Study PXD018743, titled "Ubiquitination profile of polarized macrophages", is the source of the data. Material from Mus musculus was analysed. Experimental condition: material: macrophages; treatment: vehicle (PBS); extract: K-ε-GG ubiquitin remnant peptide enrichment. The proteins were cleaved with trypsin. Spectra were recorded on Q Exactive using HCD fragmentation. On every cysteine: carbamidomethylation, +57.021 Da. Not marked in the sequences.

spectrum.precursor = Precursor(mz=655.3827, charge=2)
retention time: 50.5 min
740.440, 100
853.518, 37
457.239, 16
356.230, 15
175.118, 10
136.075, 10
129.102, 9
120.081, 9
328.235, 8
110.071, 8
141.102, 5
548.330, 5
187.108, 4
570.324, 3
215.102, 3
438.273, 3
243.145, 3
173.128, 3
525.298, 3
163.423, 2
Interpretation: DVK(gg)LPVQLQR
Estimated confidence: 90%
Calculated monoisotopic mass: 1308.7514 Da
Share of listed intensity explained: 80%
Protein match: Stomatin (Stom, P54116)
Residues: 196-205
Neutral mass: 1308.751 Da
Assigned peaks:
740.440, 100 = y6
853.518, 37 = y7
457.239, 16 = b3
356.230, 15 = internal K(gg)L
175.118, 10 = y1
136.075, 10 = none
129.102, 9 = none
120.081, 9 = none
328.235, 8 = internal K(gg)L-CO
110.071, 8 = none
141.102, 5 = none
548.330, 5 = y8 2+
187.108, 4 = a2
570.324, 3 = b4
215.102, 3 = b2
438.273, 3 = internal LPVQ
243.145, 3 = none
173.128, 3 = none
525.298, 3 = none
163.423, 2 = none